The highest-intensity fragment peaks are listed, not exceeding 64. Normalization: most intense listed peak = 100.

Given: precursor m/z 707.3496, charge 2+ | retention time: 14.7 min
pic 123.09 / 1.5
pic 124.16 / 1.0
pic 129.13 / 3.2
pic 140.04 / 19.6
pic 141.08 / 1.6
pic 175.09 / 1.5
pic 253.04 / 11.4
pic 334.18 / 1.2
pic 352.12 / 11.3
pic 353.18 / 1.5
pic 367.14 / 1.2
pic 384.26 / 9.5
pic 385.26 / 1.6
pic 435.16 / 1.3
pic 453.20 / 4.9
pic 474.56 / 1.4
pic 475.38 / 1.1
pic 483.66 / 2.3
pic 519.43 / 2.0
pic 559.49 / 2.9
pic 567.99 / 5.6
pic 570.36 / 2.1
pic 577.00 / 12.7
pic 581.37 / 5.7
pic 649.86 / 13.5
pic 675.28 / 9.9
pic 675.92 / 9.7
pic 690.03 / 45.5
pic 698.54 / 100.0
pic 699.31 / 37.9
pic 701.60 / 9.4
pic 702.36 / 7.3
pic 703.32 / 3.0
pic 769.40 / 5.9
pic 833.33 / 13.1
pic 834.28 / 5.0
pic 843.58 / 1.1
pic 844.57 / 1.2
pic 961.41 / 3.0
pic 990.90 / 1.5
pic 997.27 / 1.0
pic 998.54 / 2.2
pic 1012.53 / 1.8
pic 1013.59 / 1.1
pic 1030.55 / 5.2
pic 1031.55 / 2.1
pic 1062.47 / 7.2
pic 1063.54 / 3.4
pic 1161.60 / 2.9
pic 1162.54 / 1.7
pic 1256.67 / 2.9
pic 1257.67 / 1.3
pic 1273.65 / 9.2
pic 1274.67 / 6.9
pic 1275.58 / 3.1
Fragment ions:
ion	m/z
y1	175.09
y8	833.33
y9	961.41
y10	1062.47
y11	1161.60
y12^2	649.86
b2	253.04
b3	352.12
b4	453.20
b4-H2O	435.16
p-H2O^2	698.54
b3 isotope	353.18
y8 isotope	834.28
y10 isotope	1063.54
y11 isotope	1162.54
Ranked matches:
  DHVTKPTAM(+15.99)GQGR (prob. 0.99)
Mods: oxidation on M9
Formula: C57H96N20O20S
Precursor mass error: +1.1 ppm
Cleavages seen: 6 of 12
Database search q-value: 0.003
Source protein: Protein FAM131B (Fam131b, Q3TY60)
Residues: 69-81

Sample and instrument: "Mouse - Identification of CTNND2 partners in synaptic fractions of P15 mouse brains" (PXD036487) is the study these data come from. The sample analysed here came from Mus musculus. Proteins were cut into peptides with trypsin. Acquired on Orbitrap Fusion with HCD. Expect fragment mass errors of up to 0.5 m/z.